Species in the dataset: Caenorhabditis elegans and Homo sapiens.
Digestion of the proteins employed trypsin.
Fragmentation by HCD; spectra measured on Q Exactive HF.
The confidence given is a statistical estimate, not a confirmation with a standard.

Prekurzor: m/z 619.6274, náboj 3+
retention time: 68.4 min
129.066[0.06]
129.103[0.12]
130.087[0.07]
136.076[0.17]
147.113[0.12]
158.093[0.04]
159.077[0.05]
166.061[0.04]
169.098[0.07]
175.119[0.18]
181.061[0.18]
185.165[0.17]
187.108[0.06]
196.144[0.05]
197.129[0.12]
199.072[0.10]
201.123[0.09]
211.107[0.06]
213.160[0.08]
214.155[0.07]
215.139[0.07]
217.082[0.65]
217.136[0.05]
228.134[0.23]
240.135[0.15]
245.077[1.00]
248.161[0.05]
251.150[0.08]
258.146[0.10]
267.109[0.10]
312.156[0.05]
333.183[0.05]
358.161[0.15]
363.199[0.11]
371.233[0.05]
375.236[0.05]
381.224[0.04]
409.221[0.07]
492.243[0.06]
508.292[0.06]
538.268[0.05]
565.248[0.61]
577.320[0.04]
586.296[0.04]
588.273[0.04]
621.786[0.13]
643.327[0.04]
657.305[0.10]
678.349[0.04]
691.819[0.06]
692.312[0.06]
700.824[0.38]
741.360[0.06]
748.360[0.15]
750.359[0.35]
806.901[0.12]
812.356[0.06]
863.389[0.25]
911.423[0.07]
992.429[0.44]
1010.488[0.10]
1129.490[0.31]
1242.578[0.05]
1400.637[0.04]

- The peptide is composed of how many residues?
  It contains 16 residues.

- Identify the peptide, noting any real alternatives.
  DEIVSALHEDQQESTR, probability 99%

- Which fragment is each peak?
  y1-17 at 158.093, int. SA at 159.077, int. VS-18 at 169.098, y1 at 175.119, int. IV-28 at 185.165, int. VS at 187.108, int. IV at 213.160, a2 at 217.082, int. VSA-18 at 240.135, b2 at 245.077, int. LH at 251.150, int. VSA at 258.146, int. HE at 267.109, b3 at 358.161, y3 at 363.199, int. SALH at 409.221, y4 at 492.243, y14^3+ at 538.268, y9^2+ at 565.248, y10^2+ at 621.786, y11^2+ at 657.305, y12-18^2+ at 691.819, y12-17^2+ at 692.312, y12^2+ at 700.824, y13-18^2+ at 741.360, y6 at 748.360, y13^2+ at 750.359, y14^2+ at 806.901, y7 at 863.389, y8 at 992.429, y9 at 1129.490, y10 at 1242.578, y12 at 1400.637